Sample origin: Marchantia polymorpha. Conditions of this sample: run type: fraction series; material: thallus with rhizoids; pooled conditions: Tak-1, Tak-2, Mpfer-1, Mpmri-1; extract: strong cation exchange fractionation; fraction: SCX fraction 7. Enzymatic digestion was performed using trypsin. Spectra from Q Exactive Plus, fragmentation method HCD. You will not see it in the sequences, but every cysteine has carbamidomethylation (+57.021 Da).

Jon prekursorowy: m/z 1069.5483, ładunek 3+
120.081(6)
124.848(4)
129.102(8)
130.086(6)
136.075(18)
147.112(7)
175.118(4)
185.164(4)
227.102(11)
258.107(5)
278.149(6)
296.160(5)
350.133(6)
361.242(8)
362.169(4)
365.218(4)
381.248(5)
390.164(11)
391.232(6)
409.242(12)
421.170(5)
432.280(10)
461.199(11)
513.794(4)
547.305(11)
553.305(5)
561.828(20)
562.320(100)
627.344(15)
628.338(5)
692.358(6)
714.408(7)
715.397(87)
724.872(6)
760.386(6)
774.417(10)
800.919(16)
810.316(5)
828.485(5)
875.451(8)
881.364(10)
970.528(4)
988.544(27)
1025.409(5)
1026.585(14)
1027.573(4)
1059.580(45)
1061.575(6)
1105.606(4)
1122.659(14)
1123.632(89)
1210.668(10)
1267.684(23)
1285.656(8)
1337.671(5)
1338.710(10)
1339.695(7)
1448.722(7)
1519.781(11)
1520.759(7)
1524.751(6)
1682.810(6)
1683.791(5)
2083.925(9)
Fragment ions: 147.112 is y1 | 361.242 is y3 | 432.280 is y4 | 547.305 is y5 | 715.397 is y7 | 828.485 is y8 | 1026.585 is y10 | 513.794 is y10^2 | 1123.632 is y11 | 562.320 is y11^2 | 1210.668 is y12 | 1267.684 is y13 | 1338.710 is y14 | 627.344 is b6 | 774.417 is b7 | 875.451 is b8 | 988.544 is b9 | 1059.580 is b10 | 1285.656 is b12 | 1448.722 is b13 | 724.872 is b13^2 | 1519.781 is b14 | 760.386 is b14^2 | 1682.810 is b15 | 129.102 is y1-H2O | 130.086 is y1-NH3 | 1105.606 is y11-H2O | 553.305 is y11-H2O^2 | 970.528 is b9-H2O | 227.102 is PE internal | 258.107 is EQ internal | 278.149 is PPT-H2O internal | 296.160 is PPT internal | 350.133 is YGE internal | 390.164 is PEY internal | 409.242 is PPTI internal | 421.170 is AYGE internal | 461.199 is APEY internal | 120.081 is immonium F | 136.075 is immonium Y
Matches:
- KGEQAIFTIAPEYAYGEAGSPPTIPAN(deam)ATLK	0.99
Modifications: deamidation on N27; Molecular formula: C146H224N34O47; Explained intensity: 80%; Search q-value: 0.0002; Protein's organism: Marchantia polymorpha; Measured neutral mass: 3205.623 Da; Residues the ladder does not order: K1-I6, P11-E12, G16-E17, P22-T23, P25-A26, T29-L30